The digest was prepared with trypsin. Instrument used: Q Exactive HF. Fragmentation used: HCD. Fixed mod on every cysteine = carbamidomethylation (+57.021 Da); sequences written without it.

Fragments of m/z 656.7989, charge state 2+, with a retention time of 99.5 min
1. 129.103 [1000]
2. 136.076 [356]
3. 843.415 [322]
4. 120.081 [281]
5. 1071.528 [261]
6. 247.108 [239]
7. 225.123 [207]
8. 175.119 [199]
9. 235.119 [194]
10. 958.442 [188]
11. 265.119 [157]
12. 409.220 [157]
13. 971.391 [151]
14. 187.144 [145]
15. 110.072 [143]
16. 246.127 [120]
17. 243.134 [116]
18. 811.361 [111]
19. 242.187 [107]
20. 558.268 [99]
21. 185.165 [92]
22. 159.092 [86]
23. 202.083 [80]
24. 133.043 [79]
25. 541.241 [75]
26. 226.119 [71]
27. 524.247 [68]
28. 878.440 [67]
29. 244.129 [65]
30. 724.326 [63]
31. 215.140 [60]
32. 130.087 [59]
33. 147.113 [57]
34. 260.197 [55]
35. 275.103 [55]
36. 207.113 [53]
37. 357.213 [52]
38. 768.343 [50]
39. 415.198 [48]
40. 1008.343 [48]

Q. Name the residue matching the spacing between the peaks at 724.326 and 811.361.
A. A gap of 87.035 fits serine (S), residue mass 87.032.

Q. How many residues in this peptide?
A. Length: 11 residues.

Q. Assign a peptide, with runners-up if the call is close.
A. (+42.01)-SIVCSAEDSFR, 0.99

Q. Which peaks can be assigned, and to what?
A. immonium F (120.081), immonium C(cam) (133.043), y1 (175.119), a2 (215.140), b2-18 (225.123), b2 (243.134), y3 (409.220), y4 (524.247), y6 (724.326), y7 (811.361), y8 (971.391)